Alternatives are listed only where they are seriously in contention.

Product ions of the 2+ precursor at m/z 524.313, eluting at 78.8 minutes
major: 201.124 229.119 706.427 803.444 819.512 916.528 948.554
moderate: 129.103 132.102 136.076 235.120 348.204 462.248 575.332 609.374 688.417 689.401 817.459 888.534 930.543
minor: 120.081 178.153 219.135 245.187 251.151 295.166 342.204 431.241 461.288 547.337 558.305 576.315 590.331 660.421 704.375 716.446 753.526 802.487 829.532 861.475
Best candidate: VELPHINLL
How sure: 0.99
Could also be: none found
Modified residues: none | Chemical formula: C49H82N12O13 | Intensity explained: 83% | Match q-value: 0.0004 | Protein's organism: Homo sapiens | Residues whose order the peaks leave open: none
Peak annotations: 132.102 is y1, 245.187 is y2, 609.374 is y5, 706.427 is y6, 819.512 is y7, 948.554 is y8, 229.119 is b2, 342.204 is b3, 576.315 is b5, 689.401 is b6, 803.444 is b7, 916.528 is b8, 802.487 is y7-NH3, 930.543 is y8-H2O, 558.305 is b5-H2O, 201.124 is a2, 888.534 is a8, 235.120 is internal PH, 251.151 is internal HI, 348.204 is internal LPH, 461.288 is internal LPHI, 462.248 is internal PHIN, 575.332 is internal PHINL

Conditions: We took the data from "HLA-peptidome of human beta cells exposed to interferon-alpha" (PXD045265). In terms of species, the sample is from Homo sapiens. The sample: strain: ECN90 beta-cell line; material: pancreatic beta cells; treatment: interferon-alpha; fraction: even HPLC fractions pool. Protease: none. What were the spectra measured on? Q Exactive HF.